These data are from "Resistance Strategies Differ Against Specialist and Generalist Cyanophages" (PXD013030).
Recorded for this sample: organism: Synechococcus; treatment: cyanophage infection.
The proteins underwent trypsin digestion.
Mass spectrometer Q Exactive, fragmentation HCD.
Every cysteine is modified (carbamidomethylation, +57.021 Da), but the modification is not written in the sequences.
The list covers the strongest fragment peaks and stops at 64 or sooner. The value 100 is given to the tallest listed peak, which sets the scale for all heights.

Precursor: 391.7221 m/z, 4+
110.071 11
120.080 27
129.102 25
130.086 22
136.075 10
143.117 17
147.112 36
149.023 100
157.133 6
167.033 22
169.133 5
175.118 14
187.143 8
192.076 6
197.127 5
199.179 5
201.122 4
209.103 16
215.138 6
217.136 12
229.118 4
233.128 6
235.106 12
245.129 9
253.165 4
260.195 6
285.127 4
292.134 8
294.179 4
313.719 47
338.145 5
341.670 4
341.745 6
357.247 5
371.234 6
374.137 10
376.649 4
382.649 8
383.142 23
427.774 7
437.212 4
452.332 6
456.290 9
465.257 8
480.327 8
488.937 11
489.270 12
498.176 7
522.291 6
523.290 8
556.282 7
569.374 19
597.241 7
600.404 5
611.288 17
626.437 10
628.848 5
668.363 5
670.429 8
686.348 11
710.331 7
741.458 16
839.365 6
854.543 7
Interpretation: VAHECILDLRPLK (99%)
Formula: C69H118N20O19S | Error: -0.6 ppm | Bond coverage: 11 of 12 | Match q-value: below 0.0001 | Measured neutral mass: 1562.859 Da | Order taken from the database: L9-R10
Ions assigned:
110.071 11 immonium H
120.080 27 unassigned
129.102 25 y1-18
130.086 22 y1-17
136.075 10 unassigned
143.117 17 a2
147.112 36 y1
149.023 100 unassigned
157.133 6 unassigned
167.033 22 unassigned
169.133 5 unassigned
175.118 14 unassigned
187.143 8 unassigned
192.076 6 unassigned
197.127 5 unassigned
199.179 5 unassigned
201.122 4 unassigned
209.103 16 unassigned
215.138 6 unassigned
217.136 12 unassigned
229.118 4 unassigned
233.128 6 unassigned
235.106 12 unassigned
245.129 9 unassigned
253.165 4 unassigned
260.195 6 y2
285.127 4 unassigned
292.134 8 unassigned
294.179 4 unassigned
313.719 47 y5^2+
338.145 5 int. AHE
341.670 4 unassigned
341.745 6 unassigned
357.247 5 y3
371.234 6 y6^2+
374.137 10 unassigned
376.649 4 unassigned
382.649 8 unassigned
383.142 23 unassigned
427.774 7 y7^2+
437.212 4 b4
452.332 6 unassigned
456.290 9 unassigned
465.257 8 y11^3+
480.327 8 int. LRPL
488.937 11 y12^3+
489.270 12 y12^3+ isotope
498.176 7 int. AHEC
522.291 6 unassigned
523.290 8 unassigned
556.282 7 unassigned
569.374 19 unassigned
597.241 7 b5
600.404 5 unassigned
611.288 17 unassigned
626.437 10 y5
628.848 5 y10^2+
668.363 5 unassigned
670.429 8 unassigned
686.348 11 unassigned
710.331 7 b6
741.458 16 y6
839.365 6 unassigned
854.543 7 y7